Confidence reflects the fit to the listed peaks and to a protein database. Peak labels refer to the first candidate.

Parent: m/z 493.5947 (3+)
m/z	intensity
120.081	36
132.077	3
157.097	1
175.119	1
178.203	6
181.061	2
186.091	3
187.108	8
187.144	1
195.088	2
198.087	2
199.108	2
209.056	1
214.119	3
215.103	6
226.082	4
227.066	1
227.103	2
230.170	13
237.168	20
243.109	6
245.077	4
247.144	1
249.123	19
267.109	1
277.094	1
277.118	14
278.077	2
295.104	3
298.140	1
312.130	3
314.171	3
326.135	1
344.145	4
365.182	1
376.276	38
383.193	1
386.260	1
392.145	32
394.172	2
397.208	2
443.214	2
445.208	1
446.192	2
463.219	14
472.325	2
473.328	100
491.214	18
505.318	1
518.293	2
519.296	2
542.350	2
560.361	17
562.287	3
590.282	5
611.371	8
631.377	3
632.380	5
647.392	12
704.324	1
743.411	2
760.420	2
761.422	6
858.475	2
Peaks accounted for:
imm. F	120.081
int DV-CO	187.108
int VN	214.119
int DV	215.103
int ED-H2O	227.066
whole tag	230.170
y2 2+	237.168
int NQ	243.109
int ED	245.077
a2	249.123
b2	277.118
int DVV	314.171
int EDV-H2O	326.135
int EDV	344.145
y1	376.276
b3	392.145
int EDVV	443.214
a4	463.219
y2	473.328
b4	491.214
y3-H2O	542.350
y3	560.361
a5	562.287
b5	590.282
y4	647.392
b6	704.324
Assignment: FEDVVNQSSPK[+229.1629] (confidence 99%)
Mods: a TMT 6/10/11-plex tag on K11
Monoisotopic mass: 1477.7616 Da
Bonds covered: 9 of 10
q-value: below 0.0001
Protein: Nucleolysin TIAR (Tial1, P70318)
Position in protein: 210-220
Measured neutral mass: 1477.762 Da
Order not fixed by the main ion series: F1-E2

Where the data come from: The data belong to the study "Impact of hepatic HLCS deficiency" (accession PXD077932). Organism: Mus musculus. Sample details: run type: fraction series; material: liver; genotype: Hlcs floxed; time: 24 h fasted; tmt mix: eGFP-injected control and iCre-injected Hlcs liver knockout; fraction: 23. The proteins had been digested by trypsin. The instrument was Orbitrap Fusion Lumos, and the fragmentation method was HCD.